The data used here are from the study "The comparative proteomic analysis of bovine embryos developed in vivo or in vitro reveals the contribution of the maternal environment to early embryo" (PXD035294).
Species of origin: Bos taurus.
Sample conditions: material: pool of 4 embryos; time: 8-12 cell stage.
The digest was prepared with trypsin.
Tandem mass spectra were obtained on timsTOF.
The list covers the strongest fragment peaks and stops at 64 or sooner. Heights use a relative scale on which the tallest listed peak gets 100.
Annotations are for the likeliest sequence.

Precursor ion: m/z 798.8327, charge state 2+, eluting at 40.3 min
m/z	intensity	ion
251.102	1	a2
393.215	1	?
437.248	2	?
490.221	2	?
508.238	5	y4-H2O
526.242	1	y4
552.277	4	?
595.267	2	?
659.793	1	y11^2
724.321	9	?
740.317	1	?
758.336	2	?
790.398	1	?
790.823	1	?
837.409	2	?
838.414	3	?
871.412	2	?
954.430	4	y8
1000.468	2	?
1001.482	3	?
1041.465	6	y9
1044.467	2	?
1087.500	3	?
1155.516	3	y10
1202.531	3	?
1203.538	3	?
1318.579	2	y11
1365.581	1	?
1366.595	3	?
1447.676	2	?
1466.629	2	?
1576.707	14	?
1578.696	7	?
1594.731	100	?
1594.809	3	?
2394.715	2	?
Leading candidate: YDYNSGEELESYK (0.90)
Calculated mass: 1595.6627 Da
Error: -7.4 ppm
Explained intensity: 12%
Bonds covered: 5 of 12
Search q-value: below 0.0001
Protein match: Serine-threonine kinase receptor-associated protein (STRAP, Q5E959)
Position in protein: 250-262
Measured neutral mass: 1595.651 Da
Likely co-fragmented peptide: KTYDSYLGDDYVR (2+), giving y3 437.248, y4 552.277, b5 595.267, y6 724.321, b6 758.336, y7 837.409, b7 871.412, y8 1000.468, y9 1087.500, y10 1202.531, y11 1365.581, y12 1466.629